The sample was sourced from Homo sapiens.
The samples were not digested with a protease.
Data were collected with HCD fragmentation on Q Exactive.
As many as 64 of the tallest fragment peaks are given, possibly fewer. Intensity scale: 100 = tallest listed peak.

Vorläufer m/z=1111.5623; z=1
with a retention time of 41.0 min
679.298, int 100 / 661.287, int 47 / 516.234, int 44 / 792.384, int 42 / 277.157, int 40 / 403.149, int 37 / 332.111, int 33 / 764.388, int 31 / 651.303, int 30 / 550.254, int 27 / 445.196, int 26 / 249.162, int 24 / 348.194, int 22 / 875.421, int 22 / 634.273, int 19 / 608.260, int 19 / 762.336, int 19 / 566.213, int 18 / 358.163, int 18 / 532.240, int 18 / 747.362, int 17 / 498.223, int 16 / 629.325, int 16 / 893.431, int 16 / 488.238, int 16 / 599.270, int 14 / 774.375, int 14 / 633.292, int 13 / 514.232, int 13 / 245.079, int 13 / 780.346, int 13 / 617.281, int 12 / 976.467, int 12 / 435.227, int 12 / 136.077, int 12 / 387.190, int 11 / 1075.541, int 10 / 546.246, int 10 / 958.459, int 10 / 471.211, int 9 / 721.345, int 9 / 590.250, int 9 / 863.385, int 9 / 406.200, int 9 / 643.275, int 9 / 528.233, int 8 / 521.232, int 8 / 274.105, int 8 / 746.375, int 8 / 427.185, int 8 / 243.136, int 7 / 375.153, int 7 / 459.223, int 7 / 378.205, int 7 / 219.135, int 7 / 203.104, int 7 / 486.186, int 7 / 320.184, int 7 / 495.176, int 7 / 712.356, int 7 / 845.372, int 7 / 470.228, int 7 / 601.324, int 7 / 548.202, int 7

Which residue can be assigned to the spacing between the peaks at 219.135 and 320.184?
A gap of 101.049 fits threonine (T), residue mass 101.048.

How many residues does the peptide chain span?
Peptide length = 10 residues.

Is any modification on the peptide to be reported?
No modification to report.

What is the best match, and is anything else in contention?
YLASDEITTV
Confidence in the match: very strong, 99%

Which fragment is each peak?
136.077 immonium Y, 219.135 y2, 249.162 a2, 274.105 ASD internal, 277.157 b2, 320.184 y3, 332.111 SDE internal, 348.194 b3, 358.163 DEI internal, 387.190 LASD internal, 403.149 ASDE internal, 435.227 b4, 445.196 SDEI internal, 532.240 b5-H2O, 550.254 b5, 651.303 a6, 661.287 b6-H2O, 679.298 b6, 764.388 a7, 774.375 b7-H2O, 792.384 b7, 875.421 b8-H2O, 893.431 b8, 976.467 b9-H2O

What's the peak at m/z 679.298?
The peak at m/z 679.298 comes from b6, that is, the first 6 residues (YLASDE), charge 1+.

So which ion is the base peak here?
The peak at m/z 679.298 belongs to b6, i.e. the first 6 residues (YLASDE), charge 1+.

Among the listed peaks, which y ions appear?
y2 and y3.

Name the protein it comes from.
Dynamin-like GTPase OPA1, mitochondrial (OPA1, O60313), residues 808 to 817.